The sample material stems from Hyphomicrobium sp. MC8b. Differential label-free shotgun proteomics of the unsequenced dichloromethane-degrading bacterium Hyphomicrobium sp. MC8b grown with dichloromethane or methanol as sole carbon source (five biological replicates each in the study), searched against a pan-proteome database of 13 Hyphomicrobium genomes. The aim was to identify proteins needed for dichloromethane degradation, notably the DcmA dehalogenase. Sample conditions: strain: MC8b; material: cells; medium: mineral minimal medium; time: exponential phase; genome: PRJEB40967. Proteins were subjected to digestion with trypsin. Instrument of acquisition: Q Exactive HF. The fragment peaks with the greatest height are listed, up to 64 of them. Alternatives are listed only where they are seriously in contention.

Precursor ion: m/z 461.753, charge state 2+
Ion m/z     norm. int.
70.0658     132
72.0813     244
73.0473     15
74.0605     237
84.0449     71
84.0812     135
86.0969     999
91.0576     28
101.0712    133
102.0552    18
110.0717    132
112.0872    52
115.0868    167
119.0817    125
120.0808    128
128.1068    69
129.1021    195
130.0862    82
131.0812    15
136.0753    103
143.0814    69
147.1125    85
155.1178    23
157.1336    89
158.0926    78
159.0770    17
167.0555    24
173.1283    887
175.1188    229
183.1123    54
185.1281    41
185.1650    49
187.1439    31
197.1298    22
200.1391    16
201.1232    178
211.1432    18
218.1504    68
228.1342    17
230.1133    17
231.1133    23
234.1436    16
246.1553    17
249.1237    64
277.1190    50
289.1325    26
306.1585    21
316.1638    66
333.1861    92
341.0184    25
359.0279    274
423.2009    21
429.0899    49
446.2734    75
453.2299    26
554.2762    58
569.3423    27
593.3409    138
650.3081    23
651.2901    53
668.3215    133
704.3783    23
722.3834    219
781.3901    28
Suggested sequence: TVEFLSAR (prob. 99%)
Formula: C41H67N11O13
Share of listed intensity explained: 60%
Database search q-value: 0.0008
Source protein: N5-carboxyaminoimidazole ribonucleotide synthase (purK, A0A1I7MV98)
Protein positions: 87-94
Neutral mass: 921.491 Da
Assigned peaks: 175.1188 y1, 246.1553 y2, 333.1861 y3, 446.2734 y4, 593.3409 y5, 722.3834 y6, 201.1232 b2, 158.0926 y1-NH3, 316.1638 y3-NH3, 704.3783 y6-H2O, 183.1123 b2-H2O, 74.0605 a1, 173.1283 a2, 131.0812 int. SA-CO, 159.0770 int. SA, 249.1237 int. EF-CO, 277.1190 int. EF, 72.0813 imm V, 84.0449 imm E-H2O, 86.0969 imm L/I, 102.0552 imm E, 112.0872 imm R-NH3, 120.0808 imm F